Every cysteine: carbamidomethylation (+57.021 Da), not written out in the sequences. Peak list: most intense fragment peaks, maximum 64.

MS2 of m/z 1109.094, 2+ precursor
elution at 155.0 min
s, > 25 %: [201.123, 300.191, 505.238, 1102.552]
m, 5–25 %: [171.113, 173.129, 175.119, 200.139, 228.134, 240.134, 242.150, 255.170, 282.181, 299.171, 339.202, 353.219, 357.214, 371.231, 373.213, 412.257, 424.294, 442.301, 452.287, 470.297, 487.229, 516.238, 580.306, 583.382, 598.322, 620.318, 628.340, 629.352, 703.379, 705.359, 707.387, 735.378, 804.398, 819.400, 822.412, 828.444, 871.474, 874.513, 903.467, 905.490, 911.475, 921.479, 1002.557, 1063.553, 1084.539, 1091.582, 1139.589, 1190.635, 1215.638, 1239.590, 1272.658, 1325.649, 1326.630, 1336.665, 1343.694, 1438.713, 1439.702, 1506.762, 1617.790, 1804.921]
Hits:
  SLVIGLQYAGIPSVNSLHSVY [0.99]
Mods: none
Molecular formula: C102H161N25O30
Monoisotopic mass: 2216.1841 Da
Explained intensity: 57%
Backbone bonds with an ion: 13 of 20
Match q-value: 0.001
Protein match: Synapsin-1 (Syn1, O88935)
Position in protein: 200-220
Peaks accounted for: 171.113 -> int. IG; 173.129 -> a2; 201.123 -> b2; 242.150 -> int. LQ; 282.181 -> b3-H2O; 299.171 -> int. GLQ; 300.191 -> b3; 339.202 -> int. AGIP; 412.257 -> int. IGLQ; 442.301 -> a5; 452.287 -> b5-H2O; 470.297 -> b5; 487.229 -> y4-H2O; 505.238 -> y4; 583.382 -> b6; 598.322 -> int. PSVNSL; 705.359 -> y6; 819.400 -> y7; 1002.557 -> b10; 1084.539 -> y10-H2O; 1102.552 -> y10; 1215.638 -> y11; 1272.658 -> y12; 1343.694 -> y13; 1506.762 -> y14; 1617.790 -> y15-NH3; 1804.921 -> y17

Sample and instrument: Sample from Mus musculus. Conditions of this sample: genotype: wild type. Proteolysis: trypsin. Instrument and fragmentation method: Q Exactive Plus, HCD.